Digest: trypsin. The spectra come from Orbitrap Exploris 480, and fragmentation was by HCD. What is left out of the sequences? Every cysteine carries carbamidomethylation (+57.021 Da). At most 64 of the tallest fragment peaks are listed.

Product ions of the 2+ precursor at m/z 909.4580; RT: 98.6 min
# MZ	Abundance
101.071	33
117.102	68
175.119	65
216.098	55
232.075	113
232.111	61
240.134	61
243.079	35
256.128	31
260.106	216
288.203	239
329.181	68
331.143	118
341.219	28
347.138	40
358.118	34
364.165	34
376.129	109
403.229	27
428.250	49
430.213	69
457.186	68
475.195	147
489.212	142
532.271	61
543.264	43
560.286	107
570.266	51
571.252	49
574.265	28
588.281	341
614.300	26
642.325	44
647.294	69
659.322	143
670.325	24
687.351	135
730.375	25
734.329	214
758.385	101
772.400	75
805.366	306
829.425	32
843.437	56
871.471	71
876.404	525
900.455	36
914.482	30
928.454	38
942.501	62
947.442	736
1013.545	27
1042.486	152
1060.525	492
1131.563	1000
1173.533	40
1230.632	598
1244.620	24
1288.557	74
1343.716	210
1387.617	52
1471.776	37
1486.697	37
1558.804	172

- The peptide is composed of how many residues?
  Residue count: 17.

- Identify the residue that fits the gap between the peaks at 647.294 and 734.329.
  Measured gap 87.035 versus residue mass 87.032: a match to serine (S).

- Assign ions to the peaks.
  175.119 = y1, 288.203 = y2, 403.229 = y3, 532.271 = y4, 647.294 = y5, 734.329 = y6, 805.366 = y7, 876.404 = y8, 947.442 = y9, 1060.525 = y10, 1131.563 = y11, 1230.632 = y12, 1343.716 = y13, 1471.776 = y14, 1558.804 = y15, 260.106 = b2, 347.138 = b3, 475.195 = b4, 588.281 = b5, 687.351 = b6, 758.385 = b7, 871.471 = b8, 942.501 = b9, 1013.545 = b10, 457.186 = b4-H2O, 570.266 = b5-H2O, 571.252 = b5-NH3, 670.325 = b6-NH3, 232.111 = a2, 560.286 = a5, 900.455 = p-H2O 2+, 216.098 = int SQ, 329.181 = int SQL, 341.219 = int QLV, 358.118 = int CSQ-H2O, 376.129 = int CSQ, 428.250 = int SQLV, 489.212 = int CSQL, 101.071 = imm. Q

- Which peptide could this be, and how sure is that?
  VCSQLVALAAASDEDIR
Match probability: 0.99